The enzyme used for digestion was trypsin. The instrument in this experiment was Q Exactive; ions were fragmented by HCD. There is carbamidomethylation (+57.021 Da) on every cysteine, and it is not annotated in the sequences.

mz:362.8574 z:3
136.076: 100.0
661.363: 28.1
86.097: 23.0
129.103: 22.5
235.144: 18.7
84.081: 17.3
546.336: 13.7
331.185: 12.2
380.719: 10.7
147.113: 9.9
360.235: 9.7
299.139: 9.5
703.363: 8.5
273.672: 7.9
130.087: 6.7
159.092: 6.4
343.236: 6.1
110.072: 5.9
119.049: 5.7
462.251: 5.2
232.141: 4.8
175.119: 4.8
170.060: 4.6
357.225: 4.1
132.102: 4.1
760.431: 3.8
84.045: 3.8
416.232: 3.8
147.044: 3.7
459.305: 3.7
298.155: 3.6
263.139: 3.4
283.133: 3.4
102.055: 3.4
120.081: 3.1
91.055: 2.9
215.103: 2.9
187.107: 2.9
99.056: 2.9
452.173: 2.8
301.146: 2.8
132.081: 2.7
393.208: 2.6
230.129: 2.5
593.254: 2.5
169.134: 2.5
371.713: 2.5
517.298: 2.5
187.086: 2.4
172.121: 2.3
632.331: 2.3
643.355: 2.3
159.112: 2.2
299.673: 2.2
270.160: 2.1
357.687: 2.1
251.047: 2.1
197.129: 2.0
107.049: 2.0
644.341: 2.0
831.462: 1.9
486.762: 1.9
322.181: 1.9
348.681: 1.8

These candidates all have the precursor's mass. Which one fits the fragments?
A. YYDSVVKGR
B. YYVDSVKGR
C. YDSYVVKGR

Choice B, YYVDSVKGR.

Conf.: 99%
Fragment annotation:
175.119	y1
232.141	y2
360.235	y3
459.305	y4
546.336	y5
273.672	y5(2+)
661.363	y6
331.185	y6(2+)
760.431	y7
380.719	y7(2+)
462.251	y8(2+)
643.355	y6-H2O
644.341	y6-NH3
322.181	y6-H2O(2+)
371.713	y7-H2O(2+)
299.139	a2
159.112	int SV-CO
187.107	int SV
215.103	int VD
235.144	int YV-CO
263.139	int YV
84.081	immonium K-NH3
136.076	immonium Y